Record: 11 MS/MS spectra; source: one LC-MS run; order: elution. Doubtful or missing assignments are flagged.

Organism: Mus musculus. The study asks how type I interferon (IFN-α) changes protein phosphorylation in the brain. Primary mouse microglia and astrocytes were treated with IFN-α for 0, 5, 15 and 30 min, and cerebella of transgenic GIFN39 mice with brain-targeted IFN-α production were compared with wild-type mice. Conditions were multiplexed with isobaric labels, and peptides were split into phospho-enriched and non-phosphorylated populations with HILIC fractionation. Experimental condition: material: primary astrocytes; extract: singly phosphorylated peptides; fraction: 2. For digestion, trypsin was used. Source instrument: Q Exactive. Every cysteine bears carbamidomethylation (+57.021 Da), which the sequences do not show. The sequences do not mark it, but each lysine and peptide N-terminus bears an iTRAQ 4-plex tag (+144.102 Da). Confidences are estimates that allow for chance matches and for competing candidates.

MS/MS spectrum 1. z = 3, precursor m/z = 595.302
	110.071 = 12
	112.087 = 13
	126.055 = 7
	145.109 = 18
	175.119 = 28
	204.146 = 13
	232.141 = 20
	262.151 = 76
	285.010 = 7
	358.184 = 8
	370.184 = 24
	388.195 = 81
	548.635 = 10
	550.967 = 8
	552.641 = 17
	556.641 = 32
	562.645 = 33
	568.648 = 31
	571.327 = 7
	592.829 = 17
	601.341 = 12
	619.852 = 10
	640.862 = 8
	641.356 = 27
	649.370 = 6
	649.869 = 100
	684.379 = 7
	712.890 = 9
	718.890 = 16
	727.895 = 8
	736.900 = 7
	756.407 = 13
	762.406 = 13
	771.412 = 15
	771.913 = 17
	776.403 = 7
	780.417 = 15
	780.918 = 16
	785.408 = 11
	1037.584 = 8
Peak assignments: 112.087 -> Imm-R-NH3; 145.109 -> whole tag; 175.119 -> y1; 204.146 -> a1; 232.141 -> b1; 262.151 -> y2; 388.195 -> b3-H3PO4; 562.645 -> precursor-H3PO4 3+; 592.829 -> y9-NH3 2+; 601.341 -> y9 2+; 640.862 -> y10-H2O 2+; 641.356 -> y10-NH3 2+; 649.869 -> y10 2+; 684.379 -> y11-H3PO4 2+; 712.890 -> b11-H3PO4 2+; 727.895 -> y12-H3PO4 2+; 756.407 -> b12-H3PO4 2+
Call: SSS[Phospho]PPPRKTSESR - 98%
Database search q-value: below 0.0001 | Source protein: Thyroid hormone receptor-associated protein 3 (Thrap3, Q569Z6)

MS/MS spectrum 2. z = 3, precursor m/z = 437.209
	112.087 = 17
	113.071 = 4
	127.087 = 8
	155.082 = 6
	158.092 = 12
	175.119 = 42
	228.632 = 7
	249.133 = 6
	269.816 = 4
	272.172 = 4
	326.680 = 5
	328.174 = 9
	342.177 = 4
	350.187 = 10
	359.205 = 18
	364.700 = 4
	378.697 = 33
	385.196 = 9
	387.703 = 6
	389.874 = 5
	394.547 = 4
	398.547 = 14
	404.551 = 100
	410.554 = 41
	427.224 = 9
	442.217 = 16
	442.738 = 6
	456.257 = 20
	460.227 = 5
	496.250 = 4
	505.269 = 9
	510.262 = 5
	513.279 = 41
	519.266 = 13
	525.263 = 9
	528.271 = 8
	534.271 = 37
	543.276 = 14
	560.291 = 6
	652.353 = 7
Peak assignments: 112.087 -> Imm-R-NH3; 127.087 -> GP-CO internal; 155.082 -> GP internal; 158.092 -> y1-NH3; 175.119 -> y1; 228.632 -> y4 2+; 326.680 -> y6-NH3 2+; 328.174 -> b3-H3PO4; 342.177 -> y3-NH3; 350.187 -> b7-H3PO4 2+; 359.205 -> y3; 378.697 -> b8-H3PO4 2+; 385.196 -> b4-H3PO4; 404.551 -> precursor-H3PO4 3+; 427.224 -> b9-H3PO4 2+; 442.217 -> b5-H3PO4; 442.738 -> y9 2+; 456.257 -> y4; 496.250 -> y5-NH3; 513.279 -> y5; 519.266 -> b11-H3PO4 2+; 652.353 -> y6-NH3
Call: GGS[Phospho]GGTRGPPSR - 98%
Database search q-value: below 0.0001

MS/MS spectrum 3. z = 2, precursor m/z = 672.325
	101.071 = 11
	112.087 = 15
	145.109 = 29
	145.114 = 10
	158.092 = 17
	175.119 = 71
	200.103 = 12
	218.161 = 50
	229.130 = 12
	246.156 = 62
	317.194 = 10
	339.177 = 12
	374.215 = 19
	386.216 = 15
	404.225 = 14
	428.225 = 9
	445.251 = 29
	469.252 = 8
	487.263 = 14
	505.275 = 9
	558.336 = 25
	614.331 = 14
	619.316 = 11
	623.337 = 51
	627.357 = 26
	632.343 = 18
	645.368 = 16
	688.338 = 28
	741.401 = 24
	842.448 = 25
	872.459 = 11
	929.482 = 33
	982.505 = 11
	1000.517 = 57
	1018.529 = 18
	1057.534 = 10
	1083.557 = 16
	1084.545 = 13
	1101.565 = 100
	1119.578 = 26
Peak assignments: 101.071 -> Imm-Q; 112.087 -> Imm-R-NH3; 145.109 -> whole tag; 158.092 -> y1-NH3; 175.119 -> y1; 200.103 -> AQ internal; 218.161 -> a1; 229.130 -> y2-NH3; 246.156 -> b1; 317.194 -> b2; 374.215 -> y3; 386.216 -> b3-H2O; 404.225 -> b3; 428.225 -> y4-NH3; 445.251 -> y4; 487.263 -> b4-H2O; 505.275 -> b4; 558.336 -> y5; 619.316 -> b5; 623.337 -> precursor-H3PO4 2+; 627.357 -> y6-H3PO4; 688.338 -> b6-H3PO4; 741.401 -> y7-H3PO4; 842.448 -> y8-H3PO4; 872.459 -> b8-H3PO4; 929.482 -> y9-H3PO4; 1000.517 -> b9-H3PO4
Call: TASTNS[Phospho]IAQAR - 99%
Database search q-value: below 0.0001 | Source protein: Guanine nucleotide-binding protein G(I)/G(S)/G(O) subunit gamma-12 (Gng12, Q9DAS9)

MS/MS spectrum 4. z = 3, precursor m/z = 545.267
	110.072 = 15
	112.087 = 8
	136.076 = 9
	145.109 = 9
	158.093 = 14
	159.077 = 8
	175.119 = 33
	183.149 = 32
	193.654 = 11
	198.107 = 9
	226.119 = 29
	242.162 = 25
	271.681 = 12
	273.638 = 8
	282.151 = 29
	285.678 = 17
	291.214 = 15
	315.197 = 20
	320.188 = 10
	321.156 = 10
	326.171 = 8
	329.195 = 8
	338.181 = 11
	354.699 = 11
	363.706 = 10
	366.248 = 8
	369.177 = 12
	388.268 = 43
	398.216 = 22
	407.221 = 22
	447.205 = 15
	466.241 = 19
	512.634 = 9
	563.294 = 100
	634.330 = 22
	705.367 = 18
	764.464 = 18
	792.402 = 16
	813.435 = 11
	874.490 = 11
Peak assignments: 112.087 -> Imm-R-NH3; 136.076 -> Imm-Y; 145.109 -> whole tag; 158.093 -> y1-NH3; 159.077 -> SA internal; 175.119 -> y1; 226.119 -> PQ internal; 242.162 -> b3-H3PO4 2+; 273.638 -> y4-NH3 2+; 282.151 -> y4 2+; 285.678 -> b4-H3PO4 2+; 321.156 -> y2-NH3; 329.195 -> b5-H3PO4 2+; 338.181 -> y2; 369.177 -> b5-H2O 2+; 466.241 -> y3; 563.294 -> y4; 634.330 -> y5; 705.367 -> y6; 792.402 -> y7
Call: RLS[Phospho]SSSSAAPQYR - 85%; alternatively RLSS[Phospho]SSSAAPQYR - 10%
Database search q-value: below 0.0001 | Source protein: Protein Shroom3 (Shroom3, Q9QXN0)

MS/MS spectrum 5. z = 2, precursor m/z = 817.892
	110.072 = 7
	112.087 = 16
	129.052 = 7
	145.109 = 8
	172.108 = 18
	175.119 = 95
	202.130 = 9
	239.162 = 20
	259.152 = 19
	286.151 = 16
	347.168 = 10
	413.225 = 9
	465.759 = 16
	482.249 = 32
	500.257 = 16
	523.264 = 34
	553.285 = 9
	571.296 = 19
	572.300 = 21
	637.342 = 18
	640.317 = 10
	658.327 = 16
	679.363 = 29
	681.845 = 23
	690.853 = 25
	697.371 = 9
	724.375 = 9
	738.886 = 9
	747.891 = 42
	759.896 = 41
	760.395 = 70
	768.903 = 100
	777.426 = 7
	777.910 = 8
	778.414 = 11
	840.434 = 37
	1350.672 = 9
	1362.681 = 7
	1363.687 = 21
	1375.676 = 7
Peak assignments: 112.087 -> Imm-R-NH3; 145.109 -> whole tag; 175.119 -> y1; 202.130 -> b1; 259.152 -> b2; 347.168 -> y3; 413.225 -> b4; 482.249 -> b5-H2O; 500.257 -> b5; 523.264 -> PPRGD internal; 553.285 -> b6-H2O; 571.296 -> b6; 640.317 -> b7-H2O; 658.327 -> b7; 679.363 -> y6-H2O; 681.845 -> b14-H3PO4 2+; 697.371 -> y6; 768.903 -> precursor-H3PO4 2+; 840.434 -> b9-H3PO4; 1362.681 -> b14-H3PO4
Call: GGPGSASLS[Phospho]PPRGDR - 99%
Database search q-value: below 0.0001 | Source protein: RNA-binding region-containing protein 3 (Rnpc3, Q3UZ01)

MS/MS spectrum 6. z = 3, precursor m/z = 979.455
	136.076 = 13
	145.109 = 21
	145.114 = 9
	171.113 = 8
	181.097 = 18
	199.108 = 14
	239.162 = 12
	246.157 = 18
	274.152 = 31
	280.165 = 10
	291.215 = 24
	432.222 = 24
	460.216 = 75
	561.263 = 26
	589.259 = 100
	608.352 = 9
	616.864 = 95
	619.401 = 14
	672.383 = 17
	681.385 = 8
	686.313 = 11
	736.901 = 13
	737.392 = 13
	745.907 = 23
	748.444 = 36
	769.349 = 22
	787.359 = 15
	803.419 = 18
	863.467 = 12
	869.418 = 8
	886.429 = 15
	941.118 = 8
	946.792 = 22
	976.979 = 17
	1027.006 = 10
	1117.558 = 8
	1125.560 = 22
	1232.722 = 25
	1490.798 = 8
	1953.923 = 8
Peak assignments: 136.076 -> Imm-Y; 145.109 -> whole tag; 171.113 -> PT-CO internal; 181.097 -> PT-H2O internal; 199.108 -> PT internal; 246.157 -> a1; 274.152 -> b1; 291.215 -> y1; 432.222 -> a3; 460.216 -> b3; 561.263 -> a4; 589.259 -> b4; 608.352 -> y8-NH3 2+; 616.864 -> y8 2+; 619.401 -> y4; 672.383 -> y9-H2O 2+; 681.385 -> y9 2+; 686.313 -> b5; 736.901 -> y10-H2O 2+; 737.392 -> y10-NH3 2+; 745.907 -> y10 2+; 748.444 -> y5; 769.349 -> b6-H2O; 787.359 -> b6; 803.419 -> y11 2+; 863.467 -> y6; 886.429 -> b7; 946.792 -> precursor-H3PO4 3+; 976.979 -> y14-H3PO4 2+; 1125.560 -> y17-H3PO4 2+; 1232.722 -> y8; 1490.798 -> y10
Call: EGEEPTVYS[Phospho]DDEEPKDETARK - 99%
Source protein: Membrane-associated progesterone receptor component 1 (Pgrmc1, O55022)

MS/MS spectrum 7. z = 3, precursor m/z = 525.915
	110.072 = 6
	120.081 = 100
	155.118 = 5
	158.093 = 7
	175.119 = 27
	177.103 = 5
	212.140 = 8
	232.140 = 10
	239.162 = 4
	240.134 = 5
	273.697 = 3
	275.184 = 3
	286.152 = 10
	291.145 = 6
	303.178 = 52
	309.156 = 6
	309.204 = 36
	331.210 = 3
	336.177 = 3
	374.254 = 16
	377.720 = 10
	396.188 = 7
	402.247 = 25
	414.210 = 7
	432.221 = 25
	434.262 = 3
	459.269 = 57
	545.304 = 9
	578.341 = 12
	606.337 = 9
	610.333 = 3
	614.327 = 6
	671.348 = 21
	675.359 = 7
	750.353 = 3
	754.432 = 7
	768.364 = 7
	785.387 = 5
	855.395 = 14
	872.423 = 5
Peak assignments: 120.081 -> Imm-F; 158.093 -> y1-NH3; 175.119 -> y1; 232.140 -> b1; 275.184 -> a2; 286.152 -> y2-NH3; 303.178 -> b2; 336.177 -> y6-H3PO4 2+; 374.254 -> a3; 402.247 -> b3; 414.210 -> y3-H2O; 432.221 -> y3; 459.269 -> b4; 545.304 -> y4; 578.341 -> a5; 606.337 -> b5; 614.327 -> y5-H3PO4; 671.348 -> y6-H3PO4; 675.359 -> b6-H2O; 785.387 -> y7-H3PO4; 872.423 -> y8-H3PO4
Call: SAVGFSNGS[Phospho]LEQR - 99%
Source protein: G-protein coupled receptor family C group 5 member B (Gprc5b, Q923Z0)

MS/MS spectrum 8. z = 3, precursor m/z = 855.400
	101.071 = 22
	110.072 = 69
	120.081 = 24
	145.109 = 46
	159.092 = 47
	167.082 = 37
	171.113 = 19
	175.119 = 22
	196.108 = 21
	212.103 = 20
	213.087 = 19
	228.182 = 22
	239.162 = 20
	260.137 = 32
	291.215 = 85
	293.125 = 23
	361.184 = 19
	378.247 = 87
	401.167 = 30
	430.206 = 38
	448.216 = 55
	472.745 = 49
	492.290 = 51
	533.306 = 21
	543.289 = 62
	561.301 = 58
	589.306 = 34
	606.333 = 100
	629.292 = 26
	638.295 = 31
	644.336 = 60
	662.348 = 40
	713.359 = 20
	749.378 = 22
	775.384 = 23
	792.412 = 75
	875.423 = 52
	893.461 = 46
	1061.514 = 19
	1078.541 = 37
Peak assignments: 101.071 -> Imm-Q; 145.109 -> whole tag; 159.092 -> Imm-W; 171.113 -> LG internal; 260.137 -> b1; 291.215 -> y1; 361.184 -> b2; 378.247 -> y2; 401.167 -> PTSD internal; 430.206 -> b3-H2O; 448.216 -> b3; 492.290 -> y3; 533.306 -> a4; 543.289 -> b4-H2O; 561.301 -> b4; 589.306 -> y4-NH3; 606.333 -> y4; 644.336 -> b5-H2O; 662.348 -> b5; 749.378 -> b6; 775.384 -> y5-NH3; 792.412 -> y5; 875.423 -> b8-H3PO4; 893.461 -> y6; 1061.514 -> y8-NH3; 1078.541 -> y8
Call: DTSLTSGS[Phospho]PTSDLGQTWNNSK - 95%
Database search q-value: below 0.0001 | Source protein: Protein prune homolog 2 (Prune2, Q52KR3)

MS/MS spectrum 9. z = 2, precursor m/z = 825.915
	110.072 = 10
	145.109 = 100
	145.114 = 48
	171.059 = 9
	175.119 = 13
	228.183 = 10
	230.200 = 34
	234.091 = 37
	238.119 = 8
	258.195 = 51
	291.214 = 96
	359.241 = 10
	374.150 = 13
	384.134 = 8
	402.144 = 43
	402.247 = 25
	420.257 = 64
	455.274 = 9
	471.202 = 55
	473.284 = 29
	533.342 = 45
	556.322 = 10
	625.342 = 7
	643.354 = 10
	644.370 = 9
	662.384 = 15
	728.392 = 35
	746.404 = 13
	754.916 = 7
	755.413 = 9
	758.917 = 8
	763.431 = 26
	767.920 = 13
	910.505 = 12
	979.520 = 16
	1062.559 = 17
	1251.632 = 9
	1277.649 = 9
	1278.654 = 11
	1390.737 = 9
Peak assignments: 145.109 -> whole tag; 230.200 -> a1; 258.195 -> b1; 291.214 -> y1; 359.241 -> b2; 402.247 -> y2-H2O; 420.257 -> y2; 455.274 -> b3-H2O; 473.284 -> b3; 533.342 -> y3; 556.322 -> b4-H2O; 643.354 -> b5-H3PO4; 644.370 -> y4-H2O; 662.384 -> y4; 746.404 -> y5-NH3; 763.431 -> y5; 910.505 -> y6; 979.520 -> y7-H3PO4
Call: LTNTS[Phospho]FTEIEK - 75%; alternatively LTNT[Phospho]SFTEIEK - 25%
Source protein: ADP-ribosylation factor GTPase-activating protein 3 (Arfgap3, Q9D8S3)

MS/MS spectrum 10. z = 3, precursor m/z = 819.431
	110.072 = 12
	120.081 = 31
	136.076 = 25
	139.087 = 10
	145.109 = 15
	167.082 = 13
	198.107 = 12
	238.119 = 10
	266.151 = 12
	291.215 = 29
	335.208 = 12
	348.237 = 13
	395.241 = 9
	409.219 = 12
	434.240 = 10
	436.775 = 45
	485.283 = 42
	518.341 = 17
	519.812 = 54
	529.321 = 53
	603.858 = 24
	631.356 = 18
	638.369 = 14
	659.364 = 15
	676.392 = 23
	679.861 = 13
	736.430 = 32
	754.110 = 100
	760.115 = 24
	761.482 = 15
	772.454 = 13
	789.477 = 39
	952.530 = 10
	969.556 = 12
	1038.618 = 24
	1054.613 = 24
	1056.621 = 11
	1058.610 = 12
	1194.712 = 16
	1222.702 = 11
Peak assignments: 120.081 -> Imm-F; 145.109 -> whole tag; 266.151 -> PAP internal; 291.215 -> y1; 348.237 -> y2; 395.241 -> b5 2+; 436.775 -> y7 2+; 518.341 -> y4; 519.812 -> y9-H3PO4 2+; 529.321 -> b3; 603.858 -> y11-H3PO4 2+; 659.364 -> b4-NH3; 676.392 -> b4; 761.482 -> a5; 772.454 -> b5-NH3; 789.477 -> b5; 1038.618 -> y9-H3PO4; 1054.613 -> b8-H3PO4; 1222.702 -> b10-H3PO4
Call: RIDFIPVS[Phospho]PAPS[Phospho]PTRGIGK - 95%
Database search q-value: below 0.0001 | Source protein: P2R1A-PPP2R2A-interacting phosphatase regulator 1 (Pabir1, Q9DB52)

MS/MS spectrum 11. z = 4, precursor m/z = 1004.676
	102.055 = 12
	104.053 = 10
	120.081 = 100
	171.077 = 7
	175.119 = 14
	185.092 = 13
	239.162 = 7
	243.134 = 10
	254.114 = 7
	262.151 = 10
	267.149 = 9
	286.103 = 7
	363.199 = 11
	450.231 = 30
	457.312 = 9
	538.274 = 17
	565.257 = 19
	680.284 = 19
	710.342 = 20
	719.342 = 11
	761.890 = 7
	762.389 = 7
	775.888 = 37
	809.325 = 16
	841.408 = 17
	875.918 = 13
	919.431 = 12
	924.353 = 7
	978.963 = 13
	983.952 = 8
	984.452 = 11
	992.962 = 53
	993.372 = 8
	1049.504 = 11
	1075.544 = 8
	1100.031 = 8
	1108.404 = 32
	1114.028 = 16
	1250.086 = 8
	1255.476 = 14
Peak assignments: 102.055 -> Imm-E; 104.053 -> Imm-M; 120.081 -> Imm-F; 175.119 -> y1; 243.134 -> EL internal; 262.151 -> y2; 363.199 -> y3; 450.231 -> y4; 457.312 -> b2; 538.274 -> b8 2+; 565.257 -> y5; 680.284 -> y6; 710.342 -> b12-H2O 2+; 719.342 -> b12 2+; 775.888 -> b13 2+; 809.325 -> y7; 841.408 -> b14 2+; 875.918 -> b15-H2O 2+; 919.431 -> b16-H2O 2+; 924.353 -> y8; 983.952 -> b17-H2O 2+; 984.452 -> b17-NH3 2+; 992.962 -> b17 2+; 993.372 -> y9-H3PO4; 1049.504 -> b18 2+; 1075.544 -> b8; 1108.404 -> y10-H3PO4; 1114.028 -> b19 2+; 1250.086 -> b22-NH3 2+; 1255.476 -> y11-H3PO4
Call: RREPGGYDSSSTLMSSELETTSFFDS[Phospho]DEDDSTSR - 98%
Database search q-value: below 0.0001 | Source protein: Segment polarity protein dishevelled homolog DVL-3 (Dvl3, Q61062)